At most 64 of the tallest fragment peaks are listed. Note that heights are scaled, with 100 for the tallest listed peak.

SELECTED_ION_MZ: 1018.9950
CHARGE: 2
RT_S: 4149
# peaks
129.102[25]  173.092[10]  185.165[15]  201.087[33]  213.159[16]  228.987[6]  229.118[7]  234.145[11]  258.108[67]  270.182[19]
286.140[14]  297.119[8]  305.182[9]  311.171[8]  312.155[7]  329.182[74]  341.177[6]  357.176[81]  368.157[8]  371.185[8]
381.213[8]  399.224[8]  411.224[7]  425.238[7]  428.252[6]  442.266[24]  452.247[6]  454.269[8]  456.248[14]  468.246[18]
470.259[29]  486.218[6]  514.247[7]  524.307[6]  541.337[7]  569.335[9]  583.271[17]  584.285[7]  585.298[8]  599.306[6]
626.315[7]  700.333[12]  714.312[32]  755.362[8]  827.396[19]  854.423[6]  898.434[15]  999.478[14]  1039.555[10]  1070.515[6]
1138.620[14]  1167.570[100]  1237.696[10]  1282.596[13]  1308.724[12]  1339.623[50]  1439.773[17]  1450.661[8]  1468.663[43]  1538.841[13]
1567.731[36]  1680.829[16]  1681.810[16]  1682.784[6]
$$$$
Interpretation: AEGVIVEGDPATAIMDYASK
Posterior probability: 99%
PTMs: none | Theoretical neutral mass: 2035.9772 Da | Cleavages seen: 17 of 19 | Residues whose order the peaks leave open: A1-E2, S19-K20
Fragment matches:
y(2) 234.145
y(3) 305.182
y(4) 468.246
y(5) 583.271
y(6) 714.312
y(7) 827.396
y(8) 898.434
y(9) 999.478
y(10) 1070.515
y(11) 1167.570
y(11)(2+) 584.285
y(12) 1282.596
y(13) 1339.623
y(14) 1468.663
y(15) 1567.731
b(2) 201.087
b(3) 258.108
b(4) 357.176
b(5) 470.259
y(1)-H2O 129.102
y(14)-H2O 1450.661
b(5)-H2O 452.247
a(2) 173.092
a(4) 329.182
a(5) 442.266
int. VI-CO 185.165
int. VI 213.159
int. VE 229.118
int. GVI 270.182
int. EGV 286.140
int. EGVI 399.224
int. PATAI 454.269

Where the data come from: The sample: organism: Metallosphaera javensis and Candidatus Micrarchaeota ARM-1; material: whole cells; treatment: co-culture with symbiont ARM-1. Protein digestion was performed with trypsin. Spectra were recorded on Orbitrap Exploris 480 using HCD fragmentation.